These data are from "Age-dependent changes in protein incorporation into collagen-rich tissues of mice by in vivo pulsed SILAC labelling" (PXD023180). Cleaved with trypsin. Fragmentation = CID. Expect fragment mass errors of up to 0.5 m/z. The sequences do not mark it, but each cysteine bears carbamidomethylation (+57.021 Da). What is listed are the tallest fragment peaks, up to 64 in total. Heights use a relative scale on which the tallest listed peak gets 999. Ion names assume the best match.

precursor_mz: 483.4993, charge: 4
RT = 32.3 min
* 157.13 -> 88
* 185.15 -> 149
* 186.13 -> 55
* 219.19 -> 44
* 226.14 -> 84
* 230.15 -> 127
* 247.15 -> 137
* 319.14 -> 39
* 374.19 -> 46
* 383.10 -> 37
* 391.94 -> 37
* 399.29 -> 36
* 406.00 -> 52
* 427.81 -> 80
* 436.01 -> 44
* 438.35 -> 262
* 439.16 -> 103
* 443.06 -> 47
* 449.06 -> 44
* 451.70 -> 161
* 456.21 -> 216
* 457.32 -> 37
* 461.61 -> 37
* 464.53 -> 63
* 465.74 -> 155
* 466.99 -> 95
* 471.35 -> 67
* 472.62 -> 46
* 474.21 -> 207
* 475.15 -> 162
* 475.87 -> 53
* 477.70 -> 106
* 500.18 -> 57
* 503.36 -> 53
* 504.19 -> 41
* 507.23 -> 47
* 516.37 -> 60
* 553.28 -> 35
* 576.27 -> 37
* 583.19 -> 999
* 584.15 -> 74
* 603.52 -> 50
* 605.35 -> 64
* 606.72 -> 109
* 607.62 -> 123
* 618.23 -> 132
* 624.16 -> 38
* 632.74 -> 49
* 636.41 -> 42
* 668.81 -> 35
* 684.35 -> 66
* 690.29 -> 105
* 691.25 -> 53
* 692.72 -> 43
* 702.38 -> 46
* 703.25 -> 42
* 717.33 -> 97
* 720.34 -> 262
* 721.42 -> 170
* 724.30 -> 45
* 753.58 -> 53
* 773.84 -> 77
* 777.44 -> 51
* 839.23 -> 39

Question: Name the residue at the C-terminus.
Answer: K = lysine.

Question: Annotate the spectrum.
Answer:
mz,ion
157.13,a2
185.15,b2
465.74,b9-H2O²⁺
507.23,y4
583.19,y15³⁺ or b11²⁺
606.72,y16³⁺
636.41,y5
717.33,y12²⁺

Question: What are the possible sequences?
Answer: LAAELNHAQESMEGYK[+6.0201]K[+6.0201]
Conf.: very high, 99%
Next best: n/a

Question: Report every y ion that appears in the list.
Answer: y4, y5, y12 and y16.

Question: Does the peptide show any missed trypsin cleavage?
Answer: None.

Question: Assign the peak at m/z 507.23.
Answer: m/z 507.23 is y4: the last 4 residues (GYKK), charge 1+.